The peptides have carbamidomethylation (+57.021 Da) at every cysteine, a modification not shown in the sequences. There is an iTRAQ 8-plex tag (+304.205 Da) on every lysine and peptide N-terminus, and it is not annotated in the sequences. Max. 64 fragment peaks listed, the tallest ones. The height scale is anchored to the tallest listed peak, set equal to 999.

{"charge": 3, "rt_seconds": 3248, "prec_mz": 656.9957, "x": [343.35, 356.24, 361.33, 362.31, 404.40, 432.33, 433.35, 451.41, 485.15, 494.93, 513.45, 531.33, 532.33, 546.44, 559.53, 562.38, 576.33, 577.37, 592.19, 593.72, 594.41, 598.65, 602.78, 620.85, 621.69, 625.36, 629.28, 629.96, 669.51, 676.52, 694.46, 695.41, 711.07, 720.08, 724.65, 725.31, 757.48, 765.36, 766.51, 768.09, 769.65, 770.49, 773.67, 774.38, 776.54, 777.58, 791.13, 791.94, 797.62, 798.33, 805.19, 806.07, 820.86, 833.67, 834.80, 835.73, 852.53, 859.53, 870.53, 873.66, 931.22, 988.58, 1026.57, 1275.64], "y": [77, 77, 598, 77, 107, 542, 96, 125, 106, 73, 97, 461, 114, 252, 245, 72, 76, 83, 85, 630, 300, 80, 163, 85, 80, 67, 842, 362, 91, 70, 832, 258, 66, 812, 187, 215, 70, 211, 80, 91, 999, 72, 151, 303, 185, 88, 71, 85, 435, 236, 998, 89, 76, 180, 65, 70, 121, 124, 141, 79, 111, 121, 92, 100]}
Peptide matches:
- LGAAP[+15.9949]EEESAYVAGER (medium)
Annotated peaks: 361.33: y3, 432.33: y4, 531.33: y5, 694.46: y6, 765.36: y7, 852.53: y8, 776.54: y15(2+), 546.44: b3, 859.53: b6, 988.58: b7, 494.93: b7(2+), 559.53: b8(2+), 602.78: b9(2+), 1275.64: b10, 720.08: b11(2+), 769.65: b12(2+), 805.19: b13(2+), 833.67: b14(2+), 343.35: y3-H2O, 676.52: y6-H2O, 711.07: b11-H2O(2+), 362.31: y3+i, 433.35: y4+i, 532.33: y5+i, 695.41: y6+i, 766.51: y7+i

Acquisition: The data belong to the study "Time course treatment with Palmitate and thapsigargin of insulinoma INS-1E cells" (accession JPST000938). The origin of the sample is Rattus rattus. Recorded for this sample: material: INS-1E insulinoma cells; strain: INS-1E. The peptides result from digestion with trypsin. How were the spectra acquired? On LTQ Orbitrap Velos, using CID. Expect fragment mass errors of up to 0.5 m/z.